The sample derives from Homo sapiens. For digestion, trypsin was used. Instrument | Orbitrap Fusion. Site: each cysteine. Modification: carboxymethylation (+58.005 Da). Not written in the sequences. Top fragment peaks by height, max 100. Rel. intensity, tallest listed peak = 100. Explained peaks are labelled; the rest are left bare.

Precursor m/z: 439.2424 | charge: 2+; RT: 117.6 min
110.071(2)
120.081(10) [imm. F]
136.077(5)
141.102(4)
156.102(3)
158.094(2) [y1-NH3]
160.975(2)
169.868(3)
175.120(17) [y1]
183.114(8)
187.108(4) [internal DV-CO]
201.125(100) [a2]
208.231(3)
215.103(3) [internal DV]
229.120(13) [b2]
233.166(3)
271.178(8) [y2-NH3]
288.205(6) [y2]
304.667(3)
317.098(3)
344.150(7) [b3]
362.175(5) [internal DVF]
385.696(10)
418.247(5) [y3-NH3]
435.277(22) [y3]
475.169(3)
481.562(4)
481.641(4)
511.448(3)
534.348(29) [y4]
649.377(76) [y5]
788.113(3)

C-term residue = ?
The residue is arginine (R).

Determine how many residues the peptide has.
It has 7 residues.

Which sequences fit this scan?
- DLDVFLR (0.99)

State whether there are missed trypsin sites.
Missed sites: 0.

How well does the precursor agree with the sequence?
By calculation the m/z is 439.2425, which means an error of -0.3 ppm.

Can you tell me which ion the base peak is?
m/z 201.125 is a2: the first 2 residues (DL), charge 1+, minus CO.